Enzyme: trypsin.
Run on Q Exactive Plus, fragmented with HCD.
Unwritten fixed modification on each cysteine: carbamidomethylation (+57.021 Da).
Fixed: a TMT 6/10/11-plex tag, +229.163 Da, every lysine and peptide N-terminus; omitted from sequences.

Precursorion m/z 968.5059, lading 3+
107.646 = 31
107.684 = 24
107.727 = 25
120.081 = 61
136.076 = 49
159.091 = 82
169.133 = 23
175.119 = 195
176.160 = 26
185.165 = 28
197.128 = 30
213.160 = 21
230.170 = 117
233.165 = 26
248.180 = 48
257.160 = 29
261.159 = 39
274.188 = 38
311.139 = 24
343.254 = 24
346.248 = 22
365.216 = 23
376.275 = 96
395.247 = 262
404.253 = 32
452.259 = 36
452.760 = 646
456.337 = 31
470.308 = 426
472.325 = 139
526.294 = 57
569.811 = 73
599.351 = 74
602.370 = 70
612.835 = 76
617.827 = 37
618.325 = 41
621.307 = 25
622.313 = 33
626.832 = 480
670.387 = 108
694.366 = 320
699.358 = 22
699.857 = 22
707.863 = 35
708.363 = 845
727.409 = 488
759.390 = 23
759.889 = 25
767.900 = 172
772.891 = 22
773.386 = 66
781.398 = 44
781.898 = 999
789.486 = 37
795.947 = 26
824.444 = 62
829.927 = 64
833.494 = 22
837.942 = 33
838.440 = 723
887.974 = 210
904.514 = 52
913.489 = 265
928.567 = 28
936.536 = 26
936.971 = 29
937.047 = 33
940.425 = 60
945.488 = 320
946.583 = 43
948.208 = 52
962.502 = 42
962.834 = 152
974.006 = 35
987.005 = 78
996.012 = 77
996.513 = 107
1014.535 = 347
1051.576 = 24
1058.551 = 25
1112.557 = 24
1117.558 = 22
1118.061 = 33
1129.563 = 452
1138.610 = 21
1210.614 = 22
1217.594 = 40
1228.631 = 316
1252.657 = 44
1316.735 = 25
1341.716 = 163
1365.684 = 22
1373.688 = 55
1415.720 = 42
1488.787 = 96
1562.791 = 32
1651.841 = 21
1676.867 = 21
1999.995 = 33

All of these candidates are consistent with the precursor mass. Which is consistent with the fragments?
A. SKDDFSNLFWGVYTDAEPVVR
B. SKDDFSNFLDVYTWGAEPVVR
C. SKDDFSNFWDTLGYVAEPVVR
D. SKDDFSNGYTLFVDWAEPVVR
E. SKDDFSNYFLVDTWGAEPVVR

(E)

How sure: 99%
Fragment annotation: 120.081: F immonium; 136.076: Y immonium; 159.091: W immonium; 169.133: internal-PV-CO; 175.119: y(1); 185.165: internal-LV-CO; 197.128: internal-PV; 213.160: internal-LV; 230.170: tag ion; 233.165: internal-FL-CO; 257.160: y(2)-NH3; 261.159: internal-FL; 274.188: y(2); 311.139: internal-YF; 395.247: b(3)++; 452.760: b(4)++; 470.308: y(4); 526.294: b(5)++; 569.811: b(6)++; 599.351: y(5); 617.827: b(7)-H2O++; 618.325: b(7)-NH3++; 626.832: b(7)++; 670.387: y(6); 699.358: b(8)-H2O++; 699.857: b(8)-H2O++ iso1; 708.363: b(8)++; 727.409: y(7); 772.891: b(9)-H2O++; 773.386: b(9)-NH3++; 781.898: b(9)++; 789.486: b(3); 829.927: b(10)-NH3++; 838.440: b(10)++; 887.974: b(11)++; 904.514: b(4); 913.489: y(8); 936.971: b(12)-NH3++; 945.488: b(12)++; 962.502: p-H2O+++; 962.834: p-NH3+++; 987.005: b(13)-H2O++; 996.012: b(13)++; 996.513: b(13)++ iso1; 1014.535: y(9); 1051.576: b(5); 1117.558: b(15)++; 1118.061: b(15)++ iso1; 1129.563: y(10); 1138.610: b(6); 1210.614: y(11)-H2O; 1217.594: b(17)++; 1228.631: y(11); 1252.657: b(7); 1341.716: y(12); 1415.720: b(8); 1488.787: y(13); 1562.791: b(9); 1651.841: y(14); 1999.995: y(17)